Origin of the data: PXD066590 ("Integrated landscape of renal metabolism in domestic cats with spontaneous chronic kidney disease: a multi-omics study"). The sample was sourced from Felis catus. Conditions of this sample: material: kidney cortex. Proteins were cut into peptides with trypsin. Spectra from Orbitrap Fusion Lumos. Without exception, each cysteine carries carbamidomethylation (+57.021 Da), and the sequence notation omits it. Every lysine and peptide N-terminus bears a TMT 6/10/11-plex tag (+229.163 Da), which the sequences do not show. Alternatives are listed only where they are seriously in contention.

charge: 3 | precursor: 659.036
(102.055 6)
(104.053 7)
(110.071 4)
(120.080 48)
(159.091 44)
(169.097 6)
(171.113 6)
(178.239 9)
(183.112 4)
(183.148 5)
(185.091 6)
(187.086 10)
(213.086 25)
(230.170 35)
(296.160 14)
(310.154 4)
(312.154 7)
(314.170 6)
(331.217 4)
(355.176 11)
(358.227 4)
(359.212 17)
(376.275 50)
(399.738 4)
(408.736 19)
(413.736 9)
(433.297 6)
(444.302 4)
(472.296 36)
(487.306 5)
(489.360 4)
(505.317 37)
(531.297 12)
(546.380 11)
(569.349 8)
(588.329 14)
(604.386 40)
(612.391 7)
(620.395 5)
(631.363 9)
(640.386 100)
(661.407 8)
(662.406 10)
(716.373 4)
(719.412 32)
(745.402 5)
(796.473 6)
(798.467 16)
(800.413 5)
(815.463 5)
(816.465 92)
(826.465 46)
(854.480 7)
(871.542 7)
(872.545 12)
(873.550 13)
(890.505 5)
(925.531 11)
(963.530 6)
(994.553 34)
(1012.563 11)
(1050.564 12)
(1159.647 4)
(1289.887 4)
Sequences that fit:
#1 ELPAWVSFPDVEK | 99%
Molecular formula: C88[13C]8H145N17[15N]2O25 | Calculated mass: 1974.0868 Da | Backbone bonds with an ion: 12 of 12 | Species: Felis catus | Neutral mass: 1974.086 Da | Order not fixed by the main ion series: none
Peak assignments: 102.055: E immonium | 120.080: F immonium | 159.091: W immonium | 169.097: internal PA | 185.091: internal PD-CO | 213.086: internal PD | 230.170: whole tag | 312.154: internal PDV | 331.217: a1 | 355.176: internal PAW | 359.212: b1 | 376.275: y1 | 408.736: y5++ | 444.302: a2 | 472.296: b2 | 487.306: y2-H2O | 505.317: y2 | 569.349: b3 | 604.386: y3 | 612.391: a4 | 640.386: b4 | 719.412: y4 | 798.467: a5 | 816.465: y5 | 826.465: b5 | 925.531: b6 | 963.530: y6 | 994.553: b7-H2O | 1012.563: b7 | 1050.564: y7